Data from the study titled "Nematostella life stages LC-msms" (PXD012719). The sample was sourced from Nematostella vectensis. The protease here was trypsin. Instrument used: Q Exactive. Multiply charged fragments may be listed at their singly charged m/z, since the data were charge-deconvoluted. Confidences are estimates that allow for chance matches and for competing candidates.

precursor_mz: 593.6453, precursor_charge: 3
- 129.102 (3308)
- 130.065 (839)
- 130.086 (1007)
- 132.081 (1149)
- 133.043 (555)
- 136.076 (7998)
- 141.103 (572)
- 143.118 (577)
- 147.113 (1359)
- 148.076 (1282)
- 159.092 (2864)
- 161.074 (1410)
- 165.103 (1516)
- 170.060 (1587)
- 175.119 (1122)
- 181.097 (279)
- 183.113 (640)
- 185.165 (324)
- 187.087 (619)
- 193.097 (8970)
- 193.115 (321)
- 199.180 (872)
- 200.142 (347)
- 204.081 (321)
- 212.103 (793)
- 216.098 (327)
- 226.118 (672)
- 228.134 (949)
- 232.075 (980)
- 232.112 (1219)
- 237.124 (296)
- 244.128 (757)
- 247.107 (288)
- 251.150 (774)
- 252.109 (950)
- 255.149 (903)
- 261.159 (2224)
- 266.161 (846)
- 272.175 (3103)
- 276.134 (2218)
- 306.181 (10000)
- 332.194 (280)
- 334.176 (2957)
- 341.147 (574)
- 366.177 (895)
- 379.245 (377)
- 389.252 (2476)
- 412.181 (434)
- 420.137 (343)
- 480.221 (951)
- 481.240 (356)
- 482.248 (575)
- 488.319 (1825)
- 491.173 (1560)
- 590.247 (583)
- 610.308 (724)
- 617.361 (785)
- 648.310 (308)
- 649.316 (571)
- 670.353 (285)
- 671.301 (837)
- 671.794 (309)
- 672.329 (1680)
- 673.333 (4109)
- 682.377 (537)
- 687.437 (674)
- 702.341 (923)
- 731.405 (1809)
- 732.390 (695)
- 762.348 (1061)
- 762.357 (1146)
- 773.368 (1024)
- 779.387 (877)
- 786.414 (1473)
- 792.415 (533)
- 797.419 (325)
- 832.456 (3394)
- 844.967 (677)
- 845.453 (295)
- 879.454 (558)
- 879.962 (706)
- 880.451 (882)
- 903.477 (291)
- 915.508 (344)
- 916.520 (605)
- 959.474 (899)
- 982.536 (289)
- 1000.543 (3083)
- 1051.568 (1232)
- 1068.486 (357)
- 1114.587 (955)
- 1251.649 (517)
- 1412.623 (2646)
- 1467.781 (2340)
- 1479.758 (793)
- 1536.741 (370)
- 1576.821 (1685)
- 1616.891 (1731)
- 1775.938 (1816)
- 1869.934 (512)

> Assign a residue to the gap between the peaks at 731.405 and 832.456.
For a gap of 101.051, the match is threonine (T), with residue mass 101.048.

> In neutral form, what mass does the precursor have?
1777.914 Da, found by subtracting 1.00728 from the m/z and multiplying the difference by 3.

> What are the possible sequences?
WIDLHNPATNEVITR, 99%

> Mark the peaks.
y1 = 175.12 | y3 = 389.25 | y4 = 488.32 | y5 = 617.36 | y6 = 731.41 | y7 = 832.46 | y9 = 1000.54 | y10 = 1114.59 | y11 = 1251.65 | y13 = 1479.76 | b6 = 779.39 | y9-H2O = 982.54 | b6-NH3 = 762.36 | a2 = 272.18 | W immonium = 159.09

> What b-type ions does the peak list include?
b6.